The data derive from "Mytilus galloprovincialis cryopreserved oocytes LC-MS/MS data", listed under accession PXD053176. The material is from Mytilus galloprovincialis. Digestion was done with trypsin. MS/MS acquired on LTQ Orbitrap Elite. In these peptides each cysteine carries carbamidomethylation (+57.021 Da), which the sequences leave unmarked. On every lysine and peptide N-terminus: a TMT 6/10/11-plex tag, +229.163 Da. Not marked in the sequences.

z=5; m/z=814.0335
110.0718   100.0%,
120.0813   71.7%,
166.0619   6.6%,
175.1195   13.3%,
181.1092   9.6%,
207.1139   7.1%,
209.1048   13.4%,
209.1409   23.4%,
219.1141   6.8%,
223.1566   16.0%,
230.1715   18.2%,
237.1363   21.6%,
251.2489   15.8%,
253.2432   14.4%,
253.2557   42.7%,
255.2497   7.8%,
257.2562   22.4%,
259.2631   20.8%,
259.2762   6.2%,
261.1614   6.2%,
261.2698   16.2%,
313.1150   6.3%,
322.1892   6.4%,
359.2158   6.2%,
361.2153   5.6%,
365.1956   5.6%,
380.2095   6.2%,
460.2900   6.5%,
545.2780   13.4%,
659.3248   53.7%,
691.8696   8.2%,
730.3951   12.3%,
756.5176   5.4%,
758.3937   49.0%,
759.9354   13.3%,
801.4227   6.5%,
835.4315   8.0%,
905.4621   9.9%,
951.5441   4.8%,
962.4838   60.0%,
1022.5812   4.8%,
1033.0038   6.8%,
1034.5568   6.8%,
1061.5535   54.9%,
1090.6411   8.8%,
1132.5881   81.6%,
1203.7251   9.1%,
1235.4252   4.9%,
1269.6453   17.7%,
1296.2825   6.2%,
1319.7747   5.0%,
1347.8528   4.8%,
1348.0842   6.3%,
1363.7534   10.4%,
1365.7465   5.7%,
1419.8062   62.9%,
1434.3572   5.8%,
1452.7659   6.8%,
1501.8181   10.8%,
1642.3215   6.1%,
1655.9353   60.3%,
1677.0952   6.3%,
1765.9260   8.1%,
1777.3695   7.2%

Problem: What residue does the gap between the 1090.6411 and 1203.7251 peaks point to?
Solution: The gap is 113.0840, which matches leucine or isoleucine (L/I), residue mass 113.0841.

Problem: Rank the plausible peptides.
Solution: EGENVFGVAHIFASFNDTFVHVTDLSGKETIAR (prob. 0.99)

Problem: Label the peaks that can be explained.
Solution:
175.1195	y1
460.2900	y4
1090.6411	y8
1203.7251	y9
1419.8062	y11
759.9354	y12(2+)
1655.9353	y13
951.5441	y15(2+)
359.2158	b1
545.2780	b3
659.3248	b4
758.3937	b5
905.4621	b6
962.4838	b7
1061.5535	b8
1132.5881	b9
1269.6453	b10
691.8696	b11(2+)
835.4315	b14-H2O(2+)
730.3951	a5
181.1092	int. AH-CO
209.1048	int. AH
209.1409	int. VH-CO
219.1141	int. FA
237.1363	int. VH
261.1614	int. IF
322.1892	int. AHI
365.1956	int. GVAH
110.0718	imm. H
120.0813	imm. F
230.1715	cleaved tag

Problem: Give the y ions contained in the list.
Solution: y1, y4, y8, y9, y11, y12, y13 and y15.

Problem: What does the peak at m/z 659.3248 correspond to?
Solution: The peak at m/z 659.3248 is the ion b4, which here means the first 4 residues (EGEN), charge 1+.